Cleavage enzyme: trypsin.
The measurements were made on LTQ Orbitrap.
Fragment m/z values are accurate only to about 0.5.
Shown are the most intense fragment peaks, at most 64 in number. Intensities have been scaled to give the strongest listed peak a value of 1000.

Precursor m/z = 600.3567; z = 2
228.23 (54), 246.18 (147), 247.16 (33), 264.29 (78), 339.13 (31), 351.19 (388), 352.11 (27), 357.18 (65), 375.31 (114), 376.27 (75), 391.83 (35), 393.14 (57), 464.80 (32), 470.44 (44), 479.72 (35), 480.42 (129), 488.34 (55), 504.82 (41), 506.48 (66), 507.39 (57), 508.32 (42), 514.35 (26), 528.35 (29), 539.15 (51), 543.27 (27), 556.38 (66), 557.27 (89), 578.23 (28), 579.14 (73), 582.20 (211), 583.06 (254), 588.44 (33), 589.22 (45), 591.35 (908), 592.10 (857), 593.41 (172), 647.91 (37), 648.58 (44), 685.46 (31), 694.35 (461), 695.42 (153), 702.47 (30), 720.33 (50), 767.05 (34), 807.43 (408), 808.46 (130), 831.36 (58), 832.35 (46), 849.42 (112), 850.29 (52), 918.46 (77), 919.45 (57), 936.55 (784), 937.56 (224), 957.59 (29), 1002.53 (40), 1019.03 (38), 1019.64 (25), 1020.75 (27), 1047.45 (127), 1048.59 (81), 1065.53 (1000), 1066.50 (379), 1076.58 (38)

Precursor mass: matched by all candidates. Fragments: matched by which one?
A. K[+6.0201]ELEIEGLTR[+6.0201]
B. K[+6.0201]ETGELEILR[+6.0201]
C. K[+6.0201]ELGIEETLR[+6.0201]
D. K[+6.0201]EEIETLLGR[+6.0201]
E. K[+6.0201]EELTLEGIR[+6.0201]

E

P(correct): 99%
Fragment assignments: 246.18 b2-H2O+, 351.19 y3+, 352.11 y3+ isotope, 393.14 b3+, 480.42 y4+, 488.34 b4-H2O+, 589.22 b5-H2O+, 591.35 precursor-H2O++, 593.41 y5+, 694.35 y6+, 695.42 y6+ isotope, 720.33 b6+, 807.43 y7+, 808.46 y7+ isotope, 831.36 b7-H2O+, 849.42 b7+, 850.29 b7+ isotope, 918.46 y8-H2O+, 936.55 y8+, 937.56 y8+ isotope, 1002.53 b9-NH3+, 1019.64 b9+, 1047.45 y9-H2O+, 1048.59 y9-H2O+ isotope, 1065.53 y9+, 1066.50 y9+ isotope